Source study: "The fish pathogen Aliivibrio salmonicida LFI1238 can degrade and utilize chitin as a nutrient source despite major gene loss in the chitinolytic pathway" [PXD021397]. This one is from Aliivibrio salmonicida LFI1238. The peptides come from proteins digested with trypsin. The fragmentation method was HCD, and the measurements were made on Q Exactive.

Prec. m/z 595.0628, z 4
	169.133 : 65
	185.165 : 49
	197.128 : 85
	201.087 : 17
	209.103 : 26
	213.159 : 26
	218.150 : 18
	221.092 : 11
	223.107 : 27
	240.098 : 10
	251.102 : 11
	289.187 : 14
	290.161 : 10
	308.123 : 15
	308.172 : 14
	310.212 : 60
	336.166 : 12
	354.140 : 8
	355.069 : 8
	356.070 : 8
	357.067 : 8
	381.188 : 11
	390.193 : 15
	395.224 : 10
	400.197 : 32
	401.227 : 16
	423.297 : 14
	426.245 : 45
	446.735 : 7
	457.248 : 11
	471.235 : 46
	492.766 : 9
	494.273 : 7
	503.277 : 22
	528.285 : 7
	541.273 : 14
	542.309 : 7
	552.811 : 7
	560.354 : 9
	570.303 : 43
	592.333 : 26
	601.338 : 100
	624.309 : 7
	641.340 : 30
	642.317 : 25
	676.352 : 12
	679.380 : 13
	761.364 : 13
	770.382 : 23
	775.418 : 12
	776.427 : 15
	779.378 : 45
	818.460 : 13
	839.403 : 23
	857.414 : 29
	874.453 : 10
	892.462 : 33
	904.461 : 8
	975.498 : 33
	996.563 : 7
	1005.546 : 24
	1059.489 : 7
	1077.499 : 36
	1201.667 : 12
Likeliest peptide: YVHAVAESYGVPVILHTDHAAK
Confidence: high, 99%
Close rivals: none
Mods: none; Precursor mass error: -0.2 ppm; Matched intensity: 87%; Bond coverage: 18 of 21; Neutral mass: 2376.222 Da; Residues whose order the peaks leave open: Y1-H3, A21-K22
Matched peaks: 601.338 = y11²⁺, 197.128 = int. VP, 169.133 = int. VP-CO, 310.212 = int. PVI, 185.165 = int. VI-CO, 471.235 = b4, 426.245 = y4, 779.378 = y7, 570.303 = b5, 1077.499 = b10, 892.462 = y8, 400.197 = b3, 641.340 = b6, 857.414 = b8, 223.107 = int. SY-CO, 209.103 = int. HA, 213.159 = int. VI, 592.333 = y11-H2O²⁺, 642.317 = y6, 1005.546 = y9, 839.403 = b8-H2O, 770.382 = b7, 503.277 = y9²⁺, 218.150 = y2, 201.087 = int. AE, 401.227 = y11³⁺, 308.123 = int. SYG, 390.193 = y7²⁺, 541.273 = y5, 308.172 = int. VHA, 423.297 = int. PVIL, 289.187 = y3, 679.380 = y13²⁺, 761.364 = y7-H2O, 1201.667 = y11, 251.102 = int. SY, 381.188 = y7-H2O²⁺, 221.092 = int. YG, 874.453 = y8-H2O, 560.354 = int. PVILH, 354.140 = int. HTD, 904.461 = y17²⁺, 494.273 = y9-H2O²⁺, 552.811 = y10²⁺, 542.309 = a5, 1059.489 = b10-H2O, 624.309 = y6-H2O, 446.735 = y8²⁺